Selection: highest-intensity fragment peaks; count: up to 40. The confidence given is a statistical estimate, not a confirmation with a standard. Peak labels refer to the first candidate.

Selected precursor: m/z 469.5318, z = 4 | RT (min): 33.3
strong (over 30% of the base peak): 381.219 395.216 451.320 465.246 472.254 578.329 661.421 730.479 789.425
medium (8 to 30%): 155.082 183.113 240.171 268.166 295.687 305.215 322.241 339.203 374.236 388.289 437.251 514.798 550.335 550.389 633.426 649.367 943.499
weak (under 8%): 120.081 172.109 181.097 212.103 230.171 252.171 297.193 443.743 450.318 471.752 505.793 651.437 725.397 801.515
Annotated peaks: 451.320 y1, 550.389 y2, 651.437 y3, 465.246 b1, 578.329 b2, 649.367 b3, 789.425 b5, 943.499 b7, 633.426 y3-18, 730.479 y4-18, 801.515 y5-18, 437.251 a1, 550.335 a2, 155.082 int AT(-h2o), 212.103 int AT(-h2o)G, 268.166 int LAT(-h2o), 339.203 int PGIA, 305.215 whole tag
Proposed sequence: (tmtpro)-C(cam)LAT(-h2o)GPGIAPTVK(tmtpro)
P(correct): 0.90
Elemental formula: C72[13C]14H145N17[15N]4O22S
Intensity explained: 55%
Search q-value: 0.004
Protein match: Filamin-B (Flnb, Q80X90)
Residues: 1617-1629
Neutral mass: 1874.098 Da
Residues whose order the peaks leave open: T4-G5, P6-G7, I8-P10

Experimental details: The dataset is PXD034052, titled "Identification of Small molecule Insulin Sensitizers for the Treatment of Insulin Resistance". Organism: Mus musculus. Sample details: multiplex: pooled TMTpro-16plex channels of mixed experimental conditions. Enzyme used for proteolysis: trypsin. Instrument: Orbitrap Eclipse, HCD.